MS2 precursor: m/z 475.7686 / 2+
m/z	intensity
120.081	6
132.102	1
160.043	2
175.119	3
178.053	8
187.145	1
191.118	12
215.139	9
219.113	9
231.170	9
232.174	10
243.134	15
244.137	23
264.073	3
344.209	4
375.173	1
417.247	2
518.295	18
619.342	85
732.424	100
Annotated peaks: {"175.119": "y1+ +R", "417.247": "y3+ +LE", "518.295": "y4+ +T", "619.342": "y5+ +T", "732.424": "y6+ +L", "219.113": "b2+ +AF", "191.118": "a2+", "187.145": "int. LT-CO", "215.139": "int. LT", "243.134": "int. LE", "120.081": "imm(F)"}
ID: AFLTTLER (99%)
Mods: none; Theoretical neutral mass: 949.5233 Da; Precursor error: -0.7 ppm; Explained intensity: 81%; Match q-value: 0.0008; Source protein: Estradiol 17-beta-dehydrogenase 11 (HSD17B11, Q8NBQ5); Protein positions: 264-271; Measured neutral mass: 949.523 Da; Order not fixed by the main ion series: A1-F2, L6-E7

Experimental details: Source organism: Homo sapiens. Recorded for this sample: clinical group: ovarian cancer metastasis; extract: ECM enrichment, urea solubilization, trypsin digest. Digestion protease: trypsin. Instrument | Q Exactive.